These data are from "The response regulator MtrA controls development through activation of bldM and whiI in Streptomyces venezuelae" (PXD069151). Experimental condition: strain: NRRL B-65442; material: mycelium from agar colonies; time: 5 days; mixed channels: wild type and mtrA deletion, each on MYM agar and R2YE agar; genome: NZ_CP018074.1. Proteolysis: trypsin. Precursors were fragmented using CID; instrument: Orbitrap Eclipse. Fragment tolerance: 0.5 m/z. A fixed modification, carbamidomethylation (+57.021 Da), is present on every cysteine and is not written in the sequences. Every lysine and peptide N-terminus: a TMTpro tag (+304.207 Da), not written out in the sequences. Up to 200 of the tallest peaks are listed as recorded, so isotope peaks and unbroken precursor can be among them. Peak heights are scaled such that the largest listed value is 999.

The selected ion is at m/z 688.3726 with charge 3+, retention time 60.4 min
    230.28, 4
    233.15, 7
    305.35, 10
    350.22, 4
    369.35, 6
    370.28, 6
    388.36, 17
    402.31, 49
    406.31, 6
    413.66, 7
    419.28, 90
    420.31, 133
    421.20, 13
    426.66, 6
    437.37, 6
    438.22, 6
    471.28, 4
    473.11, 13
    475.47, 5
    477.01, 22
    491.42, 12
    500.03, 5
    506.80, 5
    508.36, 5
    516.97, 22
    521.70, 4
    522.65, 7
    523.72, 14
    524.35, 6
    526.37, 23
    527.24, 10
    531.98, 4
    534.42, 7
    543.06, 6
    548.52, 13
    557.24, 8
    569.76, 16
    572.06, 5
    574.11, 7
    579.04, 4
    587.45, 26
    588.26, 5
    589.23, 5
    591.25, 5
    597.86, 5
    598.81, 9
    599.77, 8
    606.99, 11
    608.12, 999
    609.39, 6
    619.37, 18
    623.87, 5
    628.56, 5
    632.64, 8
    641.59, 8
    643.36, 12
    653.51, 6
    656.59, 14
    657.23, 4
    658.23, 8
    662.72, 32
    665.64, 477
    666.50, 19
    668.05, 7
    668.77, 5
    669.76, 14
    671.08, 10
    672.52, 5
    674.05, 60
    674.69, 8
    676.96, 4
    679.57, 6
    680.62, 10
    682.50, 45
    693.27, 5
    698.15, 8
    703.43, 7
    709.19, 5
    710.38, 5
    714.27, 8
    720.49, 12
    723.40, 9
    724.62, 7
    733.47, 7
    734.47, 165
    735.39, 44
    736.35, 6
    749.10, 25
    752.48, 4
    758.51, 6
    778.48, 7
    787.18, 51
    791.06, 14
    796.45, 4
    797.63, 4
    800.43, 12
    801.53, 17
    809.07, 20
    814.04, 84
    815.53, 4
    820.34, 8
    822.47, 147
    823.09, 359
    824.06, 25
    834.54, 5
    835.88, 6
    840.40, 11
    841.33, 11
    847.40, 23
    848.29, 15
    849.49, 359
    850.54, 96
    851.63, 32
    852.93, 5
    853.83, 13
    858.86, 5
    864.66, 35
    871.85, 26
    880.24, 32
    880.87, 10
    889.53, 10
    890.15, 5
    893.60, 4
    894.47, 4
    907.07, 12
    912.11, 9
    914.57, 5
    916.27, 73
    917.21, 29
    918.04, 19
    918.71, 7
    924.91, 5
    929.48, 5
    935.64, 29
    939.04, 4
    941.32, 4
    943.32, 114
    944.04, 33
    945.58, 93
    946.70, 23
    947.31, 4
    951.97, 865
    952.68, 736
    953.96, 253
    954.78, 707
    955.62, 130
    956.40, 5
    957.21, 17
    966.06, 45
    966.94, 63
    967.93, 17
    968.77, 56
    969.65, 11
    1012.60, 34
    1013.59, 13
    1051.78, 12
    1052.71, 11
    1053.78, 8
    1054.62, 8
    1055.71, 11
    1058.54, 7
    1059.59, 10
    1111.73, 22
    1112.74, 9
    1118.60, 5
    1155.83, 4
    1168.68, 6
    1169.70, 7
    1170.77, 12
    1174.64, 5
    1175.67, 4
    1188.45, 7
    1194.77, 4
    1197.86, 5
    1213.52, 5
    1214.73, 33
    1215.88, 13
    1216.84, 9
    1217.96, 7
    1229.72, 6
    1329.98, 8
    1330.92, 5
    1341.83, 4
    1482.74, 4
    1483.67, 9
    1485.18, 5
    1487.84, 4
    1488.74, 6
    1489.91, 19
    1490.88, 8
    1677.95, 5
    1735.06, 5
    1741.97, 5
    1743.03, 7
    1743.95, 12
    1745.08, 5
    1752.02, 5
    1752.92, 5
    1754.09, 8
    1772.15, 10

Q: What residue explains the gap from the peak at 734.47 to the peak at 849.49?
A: Gap of 115.02 observed, consistent with residue mass 115.03 for aspartate (D).

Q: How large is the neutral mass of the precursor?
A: It is 2062.096 Da, since (m/z − 1.00728) × 3 gives that value.

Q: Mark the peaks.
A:
608.12  y7++
952.68  y5+
665.64  y8++
849.49  b6+
734.47  b5+
822.47  y12++
420.31  b1+
850.54  b6+ 13C
419.28  y3+
787.18  y11++
402.31  y3-NH3+
682.50  precursor-H2O+++
735.39  b5+ 13C
1012.60  b7+
1214.73  y7+
935.64  y5-NH3+
871.85  b11++
526.37  y6++
1111.73  b8+
1215.88  y7+ 13C
421.20  b1+ 13C
1013.59  b7+ 13C
1112.74  b8+ 13C

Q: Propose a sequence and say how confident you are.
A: DAGADDYVTKPFR
Estimated confidence: firm

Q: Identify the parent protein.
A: DNA-binding response regulator (DEJ46_24325, A0A5P2AWD2), residues 93 to 105 (other genes whose proteins hold it: 3).